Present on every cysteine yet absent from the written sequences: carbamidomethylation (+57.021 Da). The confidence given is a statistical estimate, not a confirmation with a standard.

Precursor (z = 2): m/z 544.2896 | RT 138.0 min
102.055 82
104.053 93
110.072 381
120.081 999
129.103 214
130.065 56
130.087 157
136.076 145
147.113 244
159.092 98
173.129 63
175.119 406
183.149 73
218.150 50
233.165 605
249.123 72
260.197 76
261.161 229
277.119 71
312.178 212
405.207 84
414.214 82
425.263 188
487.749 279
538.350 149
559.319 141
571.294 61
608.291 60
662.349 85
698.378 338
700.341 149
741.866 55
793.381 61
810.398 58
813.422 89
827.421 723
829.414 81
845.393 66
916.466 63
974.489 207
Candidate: LFQ[+0.9840]CLLHR
Estimated probability: 0.99
Alternatives: -
PTMs: deamidation on Q3; Formula: C49H78N14O12S; Monoisotopic mass: 1086.5644 Da; Explained intensity: 68%; Cleavages seen: 7 of 7; Species: Homo sapiens; Order taken from the database: none
Assigned peaks: 110.072 = immonium H, 120.081 = immonium F, 175.119 = y1, 233.165 = a2, 249.123 = int. FQ[+0.9840]-CO, 261.161 = b2, 277.119 = int. FQ[+0.9840], 312.178 = y2, 414.214 = y6 2+, 425.263 = y3, 487.749 = y7 2+, 538.350 = y4, 698.378 = y5, 810.398 = y6-NH3, 827.421 = y6, 974.489 = y7

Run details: The sample comes from Homo sapiens. Fragmentation = HCD.